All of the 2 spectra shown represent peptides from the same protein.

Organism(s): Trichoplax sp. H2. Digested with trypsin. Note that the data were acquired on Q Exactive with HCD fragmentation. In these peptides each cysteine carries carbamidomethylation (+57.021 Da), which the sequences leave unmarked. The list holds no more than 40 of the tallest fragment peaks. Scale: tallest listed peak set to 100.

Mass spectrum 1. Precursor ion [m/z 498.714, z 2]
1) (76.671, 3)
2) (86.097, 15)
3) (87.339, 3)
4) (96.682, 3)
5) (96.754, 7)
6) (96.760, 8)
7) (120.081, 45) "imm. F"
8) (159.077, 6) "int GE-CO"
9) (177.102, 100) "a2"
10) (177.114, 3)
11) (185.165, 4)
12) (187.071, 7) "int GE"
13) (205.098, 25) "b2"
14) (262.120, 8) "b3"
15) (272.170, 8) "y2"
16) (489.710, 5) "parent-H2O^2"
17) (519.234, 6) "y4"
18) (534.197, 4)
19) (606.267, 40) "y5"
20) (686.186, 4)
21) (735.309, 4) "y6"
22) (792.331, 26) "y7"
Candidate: GFGESSCPR (confidence 0.99)

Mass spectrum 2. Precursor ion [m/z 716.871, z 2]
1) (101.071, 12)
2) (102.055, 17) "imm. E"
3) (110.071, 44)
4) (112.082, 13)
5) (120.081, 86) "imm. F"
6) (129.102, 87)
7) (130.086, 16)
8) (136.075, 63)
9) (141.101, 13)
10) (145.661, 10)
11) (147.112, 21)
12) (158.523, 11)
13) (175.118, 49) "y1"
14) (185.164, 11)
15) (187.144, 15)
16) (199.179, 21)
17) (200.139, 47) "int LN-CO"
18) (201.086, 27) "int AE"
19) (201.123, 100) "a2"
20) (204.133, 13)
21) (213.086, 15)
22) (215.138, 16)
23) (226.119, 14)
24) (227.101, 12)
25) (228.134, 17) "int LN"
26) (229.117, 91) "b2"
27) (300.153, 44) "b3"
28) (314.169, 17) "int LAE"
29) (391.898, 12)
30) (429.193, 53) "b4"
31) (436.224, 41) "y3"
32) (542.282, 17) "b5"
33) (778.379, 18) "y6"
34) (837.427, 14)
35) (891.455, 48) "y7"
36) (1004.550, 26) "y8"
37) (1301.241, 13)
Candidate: DLAELLNIDFNR (confidence 0.90)

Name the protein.
AB hydrolase-1 domain-containing protein (TRIADDRAFT_64238, B3S705, Trichoplax adhaerens).

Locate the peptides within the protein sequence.
DLAELLNIDFNR (215-226), GFGESSCPR (295-303).

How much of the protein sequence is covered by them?
Covered residues: 21/559 (4%).